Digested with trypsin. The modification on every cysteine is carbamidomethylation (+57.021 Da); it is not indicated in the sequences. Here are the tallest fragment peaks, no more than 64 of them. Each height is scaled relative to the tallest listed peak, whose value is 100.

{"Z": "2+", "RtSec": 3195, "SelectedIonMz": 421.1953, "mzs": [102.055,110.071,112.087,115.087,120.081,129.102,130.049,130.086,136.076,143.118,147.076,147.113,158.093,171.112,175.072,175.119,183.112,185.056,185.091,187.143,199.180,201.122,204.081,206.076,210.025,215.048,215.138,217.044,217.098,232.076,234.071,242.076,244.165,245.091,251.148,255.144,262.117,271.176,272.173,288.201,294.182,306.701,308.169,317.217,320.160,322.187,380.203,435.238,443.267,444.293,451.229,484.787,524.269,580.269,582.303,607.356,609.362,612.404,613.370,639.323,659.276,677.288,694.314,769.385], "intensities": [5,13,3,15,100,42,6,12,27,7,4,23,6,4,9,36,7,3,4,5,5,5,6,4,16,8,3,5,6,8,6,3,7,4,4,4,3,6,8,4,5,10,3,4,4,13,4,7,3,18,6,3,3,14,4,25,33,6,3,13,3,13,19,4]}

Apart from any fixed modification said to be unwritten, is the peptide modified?
Nope.

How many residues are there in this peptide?
The peptide has 7 residues.

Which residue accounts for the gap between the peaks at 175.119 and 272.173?
Gap of 97.054 observed, consistent with residue mass 97.053 for proline (P).

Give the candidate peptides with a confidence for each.
DSGFYPR (prob. 98%)

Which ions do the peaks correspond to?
{"112.09": "immonium R-NH3", "120.08": "immonium F", "136.08": "immonium Y", "158.09": "y1-NH3", "175.07": "a2", "175.12": "y1", "185.06": "b2-H2O", "242.08": "b3-H2O", "255.14": "y2-NH3", "272.17": "y2", "320.16": "y5(2+)", "435.24": "y3", "582.30": "y4", "639.32": "y5"}

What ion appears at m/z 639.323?
You are looking at y5 at m/z 639.323, which corresponds to the last 5 residues (GFYPR), charge 1+.